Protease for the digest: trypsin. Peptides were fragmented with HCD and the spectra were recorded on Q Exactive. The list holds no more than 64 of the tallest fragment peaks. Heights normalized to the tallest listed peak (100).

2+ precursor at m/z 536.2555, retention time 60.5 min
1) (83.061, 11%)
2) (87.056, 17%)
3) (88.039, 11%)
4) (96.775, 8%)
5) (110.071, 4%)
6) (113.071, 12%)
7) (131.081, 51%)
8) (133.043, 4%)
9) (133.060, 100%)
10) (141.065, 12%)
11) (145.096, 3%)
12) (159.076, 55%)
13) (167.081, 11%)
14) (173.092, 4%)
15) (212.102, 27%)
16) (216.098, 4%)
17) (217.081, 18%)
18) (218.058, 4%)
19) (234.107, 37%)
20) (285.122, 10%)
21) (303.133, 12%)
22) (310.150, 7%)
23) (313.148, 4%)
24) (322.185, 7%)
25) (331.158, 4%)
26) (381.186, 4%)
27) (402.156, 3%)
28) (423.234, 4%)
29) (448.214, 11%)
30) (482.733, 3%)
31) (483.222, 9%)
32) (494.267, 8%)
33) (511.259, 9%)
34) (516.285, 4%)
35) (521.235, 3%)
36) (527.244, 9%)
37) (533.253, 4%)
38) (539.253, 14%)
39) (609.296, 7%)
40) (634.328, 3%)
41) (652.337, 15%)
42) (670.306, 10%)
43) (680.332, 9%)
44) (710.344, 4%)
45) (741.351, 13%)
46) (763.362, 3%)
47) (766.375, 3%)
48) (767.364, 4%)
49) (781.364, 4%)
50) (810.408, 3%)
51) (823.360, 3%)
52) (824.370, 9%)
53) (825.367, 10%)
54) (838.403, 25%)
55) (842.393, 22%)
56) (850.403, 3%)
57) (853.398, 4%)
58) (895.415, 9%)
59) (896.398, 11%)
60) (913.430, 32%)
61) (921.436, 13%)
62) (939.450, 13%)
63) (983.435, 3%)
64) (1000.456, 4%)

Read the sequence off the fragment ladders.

The 2+ precursor ion, m/z 536.2555, has neutral mass 1070.496 Da.

For the y series, read from the C-terminus and start from water plus a proton (19.018):
y1 133.060: +114.042 = N
y2 234.107: +101.047 = T
y? 533.253: +299.146 = possibly L/I + W
y? 670.306: +137.053 = H
y? 741.351: +71.045 = A
y? 842.393: +101.042 = T
y? 913.430: +71.037 = A
y? 1000.456: +87.026 = S
Last y ion to whole peptide (MH+): 71.05 = A

b ladder (N-terminus first), start = proton (1.007):
b2 159.076: +158.069 = possibly A + S, or G + T
b4 331.158: +172.082 = possibly A + T
b6 539.253: +208.095 = possibly A + H
b7 652.337: +113.084 = L/I
b? 838.403: +186.066 = possibly W, or A + D, or E + G
b? 939.450: +101.047 = T
Between the last b ion and the whole peptide (MH+ - H2O): 114.04 = N

Partial sequence: ASATAHL[186.066 Da]TN. Leu and Ile weigh the same, so both are written L.

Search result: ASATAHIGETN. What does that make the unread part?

GE accounts for the 186.066 gap (calc. 186.064).
Whole peptide: calculated 1070.499 Da, measured 1070.496.

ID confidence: 0.99
Annotation: y1 = 133.060, y2 = 234.107, y5 = 533.253, y6 = 670.306, y7 = 741.351, y8 = 842.393, y9 = 913.430, y10 = 1000.456, b2 = 159.076, b4 = 331.158, b6 = 539.253, b7 = 652.337, b9 = 838.403, b10 = 939.450, y2-H2O = 216.098, y2-NH3 = 217.081, y4-H2O = 402.156, y8-NH3 = 825.367, y9-H2O = 895.415, y9-NH3 = 896.398, y9-H2O²⁺ = 448.214, y10-NH3 = 983.435, b2-H2O = 141.065, b3-H2O = 212.102, b4-H2O = 313.148, b6-H2O = 521.235, b7-H2O = 634.328, b10-H2O = 921.436, a2 = 131.081, a6 = 511.259, a9 = 810.408, prec-H2O²⁺ = 527.244, internal-AT-CO = 145.096, internal-AT = 173.092, internal-TAH = 310.150, internal-AHI = 322.185, internal-ATAH = 381.186, internal-TAHI = 423.234, immonium N = 87.056, immonium H = 110.071